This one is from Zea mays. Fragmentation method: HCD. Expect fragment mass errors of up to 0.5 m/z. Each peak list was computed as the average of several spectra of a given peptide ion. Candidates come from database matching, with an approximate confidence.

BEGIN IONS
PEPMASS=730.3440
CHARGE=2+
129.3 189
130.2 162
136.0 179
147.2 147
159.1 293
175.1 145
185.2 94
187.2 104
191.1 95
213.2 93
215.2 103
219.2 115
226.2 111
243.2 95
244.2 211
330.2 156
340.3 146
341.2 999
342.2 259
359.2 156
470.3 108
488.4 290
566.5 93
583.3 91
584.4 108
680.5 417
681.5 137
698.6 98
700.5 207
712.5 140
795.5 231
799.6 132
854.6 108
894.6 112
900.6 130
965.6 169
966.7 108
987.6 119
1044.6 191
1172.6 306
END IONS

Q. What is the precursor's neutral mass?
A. Using (m/z − 1.00728) × 2, the mass is 1458.673 Da.

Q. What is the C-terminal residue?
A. K, lysine.

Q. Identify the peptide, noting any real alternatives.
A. MSEM[+15.9949]AVDPLEPPK
Estimated confidence: 99%
Alternative assignments: none in contention

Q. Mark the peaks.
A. y(1) = 147.2, y(2) = 244.2, y(3) = 341.2, y(4) = 470.3, y(5) = 583.3, y(6) = 680.5, y(7) = 795.5, y(8) = 894.6, y(9) = 965.6, b(2) = 219.2, y(2)-H2O = 226.2, b(3)-H2O = 330.2, a(2) = 191.1, y(6) isotope = 681.5, y(9) isotope = 966.7

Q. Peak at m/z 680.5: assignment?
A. Identity of m/z 680.5: y(6) - the last 6 residues (PLEPPK), charge 1+.

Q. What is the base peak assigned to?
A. m/z 341.2 is due to y(3), that is, the last 3 residues (PPK), charge 1+.

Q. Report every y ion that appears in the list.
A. y1, y2, y3, y4, y5, y6, y7, y8 and y9.

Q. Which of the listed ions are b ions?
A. b2.